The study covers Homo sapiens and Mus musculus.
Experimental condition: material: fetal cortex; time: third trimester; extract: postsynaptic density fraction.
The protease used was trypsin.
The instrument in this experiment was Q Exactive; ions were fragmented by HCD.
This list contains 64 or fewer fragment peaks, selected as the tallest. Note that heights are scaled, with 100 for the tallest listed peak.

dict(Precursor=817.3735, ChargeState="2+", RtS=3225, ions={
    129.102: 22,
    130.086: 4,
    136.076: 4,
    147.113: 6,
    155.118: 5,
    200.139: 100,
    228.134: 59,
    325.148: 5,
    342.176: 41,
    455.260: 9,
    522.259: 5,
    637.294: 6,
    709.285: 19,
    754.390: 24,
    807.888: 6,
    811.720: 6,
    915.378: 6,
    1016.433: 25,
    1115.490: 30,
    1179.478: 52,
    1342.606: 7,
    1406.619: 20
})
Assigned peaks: 147.113 (y1); 522.259 (y4); 637.294 (y5); 915.378 (y7); 1016.433 (y8); 1179.478 (y9); 1406.619 (y11); 228.134 (b2); 342.176 (b3); 455.260 (b4); 129.102 (y1-H2O); 130.086 (y1-NH3); 1115.490 (y9-CH4SO); 325.148 (b3-NH3); 200.139 (a2); 136.076 (Y immonium)
ID: NINIYTYDDM(ox)EVK (confidence 0.99)
PTMs: oxidation on M10 | Bonds covered: 8 of 12 | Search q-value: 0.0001 | Order taken from the database: N1-I2, Y7-D8, M10-V12